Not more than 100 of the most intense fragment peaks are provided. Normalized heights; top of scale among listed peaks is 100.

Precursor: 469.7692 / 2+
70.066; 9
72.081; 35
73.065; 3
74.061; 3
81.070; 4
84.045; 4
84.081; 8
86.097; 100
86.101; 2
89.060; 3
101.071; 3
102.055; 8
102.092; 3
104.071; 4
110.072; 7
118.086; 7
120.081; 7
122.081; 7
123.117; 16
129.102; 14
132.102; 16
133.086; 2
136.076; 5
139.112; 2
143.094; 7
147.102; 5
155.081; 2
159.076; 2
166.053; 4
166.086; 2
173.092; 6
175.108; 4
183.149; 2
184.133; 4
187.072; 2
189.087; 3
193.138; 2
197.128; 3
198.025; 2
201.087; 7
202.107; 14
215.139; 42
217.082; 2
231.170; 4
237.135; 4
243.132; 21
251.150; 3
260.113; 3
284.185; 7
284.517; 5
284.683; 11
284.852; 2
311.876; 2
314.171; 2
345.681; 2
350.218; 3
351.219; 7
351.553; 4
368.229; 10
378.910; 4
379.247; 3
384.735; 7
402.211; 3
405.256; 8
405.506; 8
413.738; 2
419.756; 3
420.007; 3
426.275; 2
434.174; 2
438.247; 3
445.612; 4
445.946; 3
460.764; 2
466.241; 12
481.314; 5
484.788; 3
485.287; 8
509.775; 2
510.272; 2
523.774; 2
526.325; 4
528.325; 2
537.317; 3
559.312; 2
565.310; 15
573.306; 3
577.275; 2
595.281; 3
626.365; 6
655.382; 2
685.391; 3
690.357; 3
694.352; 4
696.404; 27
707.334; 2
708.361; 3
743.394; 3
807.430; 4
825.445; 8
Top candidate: LESQLHVL (prob. 99%)
Mods: none
Chemical formula: C42H71N11O13
Calculated monoisotopic mass: 937.5233 Da
Mass error: +0.6 ppm
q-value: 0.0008
Organism: Homo sapiens
Precursor neutral mass: 937.524 Da
Order not shown by the fragments: S3-Q4
Assignments: 72.08 (Imm-V) | 84.05 (Imm-E-H2O) | 86.10 (Imm-L/I) | 101.07 (Imm-Q) | 102.06 (Imm-E) | 110.07 (Imm-H) | 132.10 (y1) | 189.09 (internal ES-CO) | 215.14 (a2) | 217.08 (internal ES) | 231.17 (y2) | 237.14 (internal HV) | 243.13 (b2) | 251.15 (internal LH) | 345.68 (b6-H2O(2+)) | 350.22 (y3-H2O) | 368.23 (y3) | 460.76 (precursor-H2O(2+)) | 466.24 (internal SQLH) | 481.31 (y4) | 690.36 (b6-H2O) | 696.40 (y6) | 708.36 (b6) | 807.43 (b7) | 825.45 (y7)

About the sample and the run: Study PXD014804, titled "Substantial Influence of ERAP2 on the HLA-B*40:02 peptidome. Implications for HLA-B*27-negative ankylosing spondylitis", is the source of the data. Organism: Homo sapiens. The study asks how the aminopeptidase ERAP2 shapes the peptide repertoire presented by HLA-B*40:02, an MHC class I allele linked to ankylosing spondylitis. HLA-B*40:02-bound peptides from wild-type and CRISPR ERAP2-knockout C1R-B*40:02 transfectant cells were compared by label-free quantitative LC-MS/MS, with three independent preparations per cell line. Conditions of this sample: strain: HMy2.C1R transfected with HLA-B*40:02; material: B lymphoblastoid cells; extract: HLA class I-bound peptides (W6/32 immunoaffinity, acid elution). Digestion enzyme: none used. Fragmentation was carried out by HCD, with Q Exactive as the instrument.